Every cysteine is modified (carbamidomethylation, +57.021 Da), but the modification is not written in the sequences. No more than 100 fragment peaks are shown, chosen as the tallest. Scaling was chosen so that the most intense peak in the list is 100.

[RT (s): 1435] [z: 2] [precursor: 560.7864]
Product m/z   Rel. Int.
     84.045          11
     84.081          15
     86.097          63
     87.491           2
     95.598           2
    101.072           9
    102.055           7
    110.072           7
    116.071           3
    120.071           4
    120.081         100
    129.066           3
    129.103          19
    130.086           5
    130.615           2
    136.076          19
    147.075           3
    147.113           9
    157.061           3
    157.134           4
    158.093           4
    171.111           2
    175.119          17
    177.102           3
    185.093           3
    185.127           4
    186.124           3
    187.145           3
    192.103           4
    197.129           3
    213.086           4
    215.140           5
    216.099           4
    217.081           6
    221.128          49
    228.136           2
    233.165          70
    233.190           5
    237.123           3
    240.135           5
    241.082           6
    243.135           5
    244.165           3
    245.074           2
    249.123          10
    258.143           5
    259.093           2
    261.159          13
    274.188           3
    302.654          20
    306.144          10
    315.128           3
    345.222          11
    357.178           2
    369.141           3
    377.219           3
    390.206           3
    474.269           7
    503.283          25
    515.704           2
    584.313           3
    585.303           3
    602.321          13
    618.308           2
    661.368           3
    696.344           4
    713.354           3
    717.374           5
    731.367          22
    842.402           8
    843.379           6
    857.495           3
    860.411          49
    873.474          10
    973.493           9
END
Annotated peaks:
175.12	y1
345.22	y3
474.27	y4
602.32	y5
731.37	y6
860.41	y7
973.49	y8
261.16	b2
390.21	b3
158.09	y1-NH3
584.31	y5-H2O
585.30	y5-NH3
713.35	y6-H2O
357.18	y6-H2O^2
842.40	y7-H2O
843.38	y7-NH3
233.17	a2
171.11	int(GL)
215.14	int(LE-CO)
241.08	int(EE-H2O)
243.14	int(LE)
259.09	int(EE)
315.13	int(QEG)
84.05	imm E-H2O
86.10	imm L/I
101.07	imm Q
102.06	imm E
120.08	imm F
Sequence: FLEEQEGLR
Est. probability: 99%
Other possibilities: none in contention
Mods: none
Error: +2.0 ppm
Intensity explained: 59%
Backbone bonds with an ion: 7 of 8
Organism: Echinococcus multilocularis
Observed mass: 1119.558 Da
Looks chimeric with: TFGVVDPSTAK, charge 2, m/z 561.30; its peaks: y1 147.11, b2 249.12, b3 306.14, y5 503.28, y6 618.31, y7 717.37

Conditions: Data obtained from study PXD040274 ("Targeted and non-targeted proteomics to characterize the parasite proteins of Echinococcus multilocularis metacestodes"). Organism: Echinococcus multilocularis. Sample conditions: material: metacestode vesicle tissue; method: nanoLC C18, Q Exactive, data-dependent label-free. For digestion, trypsin was used. The technique used to fragment the peptides was HCD.